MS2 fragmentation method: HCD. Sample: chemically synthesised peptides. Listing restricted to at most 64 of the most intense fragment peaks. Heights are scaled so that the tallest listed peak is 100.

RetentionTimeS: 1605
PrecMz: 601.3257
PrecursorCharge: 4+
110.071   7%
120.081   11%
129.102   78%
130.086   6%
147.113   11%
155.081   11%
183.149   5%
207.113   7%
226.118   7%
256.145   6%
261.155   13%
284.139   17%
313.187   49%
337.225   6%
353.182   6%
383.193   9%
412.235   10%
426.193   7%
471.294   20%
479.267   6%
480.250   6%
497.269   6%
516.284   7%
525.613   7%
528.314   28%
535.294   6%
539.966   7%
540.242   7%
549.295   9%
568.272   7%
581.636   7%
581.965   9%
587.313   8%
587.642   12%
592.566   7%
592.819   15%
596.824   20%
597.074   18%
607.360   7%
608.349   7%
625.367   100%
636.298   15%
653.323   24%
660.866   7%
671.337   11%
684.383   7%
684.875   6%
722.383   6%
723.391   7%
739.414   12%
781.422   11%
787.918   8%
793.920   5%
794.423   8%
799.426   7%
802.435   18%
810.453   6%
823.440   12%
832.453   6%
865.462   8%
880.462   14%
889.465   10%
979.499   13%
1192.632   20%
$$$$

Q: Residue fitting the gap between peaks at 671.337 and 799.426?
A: The spacing comes out at 128.089. That corresponds to lysine (K), residue mass 128.095.

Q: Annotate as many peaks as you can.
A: y1-18 (129.102), y1-17 (130.086), y1 (147.113), internal PG (155.081), y5-17^2 (256.145), y2 (261.155), internal PW (284.139), y6^2 (313.187), internal PGVE (383.193), internal KPW (412.235), y4 (471.294), y5 (528.314), y15^3 (535.294), b5-18 (540.242), internal PGVEAN (568.272), y12^2 (596.824), precursor-17^4 (597.074), y6 (625.367), b6-18 (653.323), y13^2 (660.866), b6 (671.337), y7-17 (722.383), b13-18^2 (723.391), y7 (739.414), b7-18 (781.422), b14-18^2 (787.918), y15-17^2 (793.920), y15-17^2 M+1 (794.423), b7 (799.426), y15^2 (802.435), y8 (810.453), b15-18^2 (823.440), b15^2 (832.453), b16-18^2 (880.462), b16^2 (889.465), y12 (1192.632)

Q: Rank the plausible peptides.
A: EGKENLKPWKPGVEANPGPLNK
Match confidence: very high

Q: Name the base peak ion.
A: m/z 625.367 is y6: the last 6 residues (PGPLNK), charge 1+.

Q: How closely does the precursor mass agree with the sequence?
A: By calculation the m/z is 601.3261, which means an error of -0.7 ppm.